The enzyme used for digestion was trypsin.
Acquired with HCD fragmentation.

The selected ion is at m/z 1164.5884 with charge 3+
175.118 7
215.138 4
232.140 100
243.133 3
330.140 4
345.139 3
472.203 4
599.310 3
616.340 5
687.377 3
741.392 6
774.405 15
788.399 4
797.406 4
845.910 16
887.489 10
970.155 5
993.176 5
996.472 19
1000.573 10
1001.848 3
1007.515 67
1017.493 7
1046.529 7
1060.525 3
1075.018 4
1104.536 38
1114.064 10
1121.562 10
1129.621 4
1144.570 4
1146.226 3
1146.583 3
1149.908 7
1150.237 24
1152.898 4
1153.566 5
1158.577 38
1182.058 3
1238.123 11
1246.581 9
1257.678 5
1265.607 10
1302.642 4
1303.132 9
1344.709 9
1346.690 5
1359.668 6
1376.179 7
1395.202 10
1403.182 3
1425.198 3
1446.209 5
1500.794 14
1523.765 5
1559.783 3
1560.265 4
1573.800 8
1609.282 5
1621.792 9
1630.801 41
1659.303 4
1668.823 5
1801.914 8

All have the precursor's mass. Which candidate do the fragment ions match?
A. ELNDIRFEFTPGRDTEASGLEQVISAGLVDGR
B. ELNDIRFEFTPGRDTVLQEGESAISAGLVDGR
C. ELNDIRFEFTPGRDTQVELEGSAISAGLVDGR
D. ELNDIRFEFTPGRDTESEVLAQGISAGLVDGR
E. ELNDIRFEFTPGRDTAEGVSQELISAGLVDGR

E, which is ELNDIRFEFTPGRDTAEGVSQELISAGLVDGR.

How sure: almost certain, 99%
Assignments: {"175.118": "y1", "215.138": "a2", "232.140": "y2", "243.133": "b2", "330.140": "y3-NH3", "345.139": "internal-SQE", "472.203": "b4", "599.310": "y6-NH3", "616.340": "y6", "687.377": "y7", "741.392": "b6", "774.405": "y8", "788.399": "b13++", "845.910": "b14++", "887.489": "y9", "996.472": "b17++", "1000.573": "y10", "1017.493": "b8", "1114.064": "y22++", "1121.562": "y31+++", "1129.621": "y11", "1158.577": "p-H2O+++", "1182.058": "b21++", "1238.123": "y24++", "1246.581": "b22++", "1257.678": "y12", "1265.607": "b10", "1302.642": "y25++", "1303.132": "b23++", "1344.709": "y13", "1359.668": "b24++", "1376.179": "y26++", "1403.182": "b25++", "1500.794": "y15", "1523.765": "b28++", "1559.783": "y29-NH3++", "1621.792": "b30-H2O++", "1630.801": "b30++", "1659.303": "b31++", "1801.914": "y18"}